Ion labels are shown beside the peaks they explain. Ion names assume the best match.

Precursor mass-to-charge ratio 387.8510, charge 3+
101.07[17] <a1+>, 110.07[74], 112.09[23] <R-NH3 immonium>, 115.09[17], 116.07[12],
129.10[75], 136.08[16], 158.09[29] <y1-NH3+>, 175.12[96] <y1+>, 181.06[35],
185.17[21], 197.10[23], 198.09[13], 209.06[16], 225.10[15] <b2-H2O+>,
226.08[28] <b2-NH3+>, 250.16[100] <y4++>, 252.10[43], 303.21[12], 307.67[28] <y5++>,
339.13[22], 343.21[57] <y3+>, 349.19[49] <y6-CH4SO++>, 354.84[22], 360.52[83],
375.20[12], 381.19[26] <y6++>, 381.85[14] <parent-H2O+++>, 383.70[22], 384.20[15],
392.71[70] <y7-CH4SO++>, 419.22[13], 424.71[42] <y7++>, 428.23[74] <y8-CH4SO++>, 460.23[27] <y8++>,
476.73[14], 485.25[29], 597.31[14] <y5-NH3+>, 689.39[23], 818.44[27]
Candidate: QNASM[+15.9949]DRPAR (99%)
Modified residues: oxidation on M5; Elemental formula: C44H76N18O17S; Explained intensity: 53%; Bonds covered: 7 of 9; Protein's organism: Neurospora crassa; Order not shown by the fragments: Q1-N2, P8-A9

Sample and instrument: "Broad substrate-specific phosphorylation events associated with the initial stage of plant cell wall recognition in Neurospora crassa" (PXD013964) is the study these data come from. The analysed material came from Neurospora crassa. Experimental condition: strain: FGSC 2489; genotype: wild type; medium: Vogel's salts, pre-grown on 2% sucrose; treatment: D-xylose; dose: 2 mM; time: 2 minute. Proteins were digested with trypsin. The peptides were measured on Q Exactive.